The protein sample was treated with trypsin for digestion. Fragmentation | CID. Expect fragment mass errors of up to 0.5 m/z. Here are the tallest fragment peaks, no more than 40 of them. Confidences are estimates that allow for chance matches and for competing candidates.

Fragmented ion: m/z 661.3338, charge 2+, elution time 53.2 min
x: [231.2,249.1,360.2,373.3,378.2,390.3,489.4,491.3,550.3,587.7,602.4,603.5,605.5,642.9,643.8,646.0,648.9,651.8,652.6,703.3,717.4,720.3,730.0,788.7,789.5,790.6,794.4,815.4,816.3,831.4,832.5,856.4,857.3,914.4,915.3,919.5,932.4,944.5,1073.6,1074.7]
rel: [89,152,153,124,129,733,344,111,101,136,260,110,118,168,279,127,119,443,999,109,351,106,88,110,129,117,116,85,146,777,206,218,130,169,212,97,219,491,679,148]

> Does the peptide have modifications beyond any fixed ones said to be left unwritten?
No reportable modification.

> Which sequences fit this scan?
FTELNDLVNEK 99%

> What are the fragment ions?
prec-18^2 at 652.6, y7 at 831.4, y3 at 390.3, y9 at 1073.6, y8 at 944.5, y6 at 717.4, y4 at 489.4, y5 at 602.4, b8 at 932.4, y7 M+1 at 832.5, b8-18 at 914.4, b3-18 at 360.2, b2 at 249.1, y9 M+1 at 1074.7, b7-17 at 816.3, y10^2 at 587.7, b3 at 378.2, b4 at 491.3, y5 M+1 at 603.5, b6-17 at 703.3, b6 at 720.3, b2-18 at 231.2, b7-18 at 815.4

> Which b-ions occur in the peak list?
b2, b3, b4, b6 and b8.

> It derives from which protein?
Allantoate amidinohydrolase (CGI_10016612, K1QWU9), residues 48 to 58 (not unique: other genes encoding it, 2).

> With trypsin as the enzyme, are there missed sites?
Missed sites: 0.